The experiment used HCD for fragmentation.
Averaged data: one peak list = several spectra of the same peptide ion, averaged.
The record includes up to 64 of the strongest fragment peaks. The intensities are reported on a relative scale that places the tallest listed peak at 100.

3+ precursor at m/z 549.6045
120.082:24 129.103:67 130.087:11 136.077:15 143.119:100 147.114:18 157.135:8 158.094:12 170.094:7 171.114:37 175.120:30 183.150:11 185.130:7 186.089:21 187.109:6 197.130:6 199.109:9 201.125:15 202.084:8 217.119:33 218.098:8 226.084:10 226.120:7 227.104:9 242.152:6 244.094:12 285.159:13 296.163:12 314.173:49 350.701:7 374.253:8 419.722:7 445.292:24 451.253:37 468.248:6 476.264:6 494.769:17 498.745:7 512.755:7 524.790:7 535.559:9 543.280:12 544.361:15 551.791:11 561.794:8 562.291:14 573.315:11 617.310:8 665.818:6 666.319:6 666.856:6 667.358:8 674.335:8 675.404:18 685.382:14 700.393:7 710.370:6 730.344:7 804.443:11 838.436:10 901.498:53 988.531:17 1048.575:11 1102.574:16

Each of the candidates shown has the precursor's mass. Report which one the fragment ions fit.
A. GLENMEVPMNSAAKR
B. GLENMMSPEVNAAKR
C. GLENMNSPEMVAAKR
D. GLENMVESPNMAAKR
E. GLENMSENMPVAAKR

C
Compare the matched b and y ions: 8 for A, 8 for B, 15 for C, 8 for D and 9 for E.

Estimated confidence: high
Peak annotations: 143.119: a(2) | 158.094: y(1)-NH3 | 171.114: b(2) | 175.120: y(1) | 199.109: int PE-CO | 202.084: int NS | 226.084: int EN-H2O | 227.104: int PE | 242.152: int VAA | 244.094: int EN | 374.253: y(3) | 445.292: y(4) | 451.253: y(8)^2 | 494.769: y(9)^2 | 543.280: y(10)-NH3^2 | 544.361: y(5) | 551.791: y(10)^2 | 617.310: y(11)^2 | 665.818: y(12)-NH3^2 | 666.319: y(12)-NH3^2 iso1 | 674.335: y(12)^2 | 675.404: y(6) | 730.344: y(13)-NH3^2 | 804.443: y(7) | 901.498: y(8) | 988.531: y(9) | 1102.574: y(10)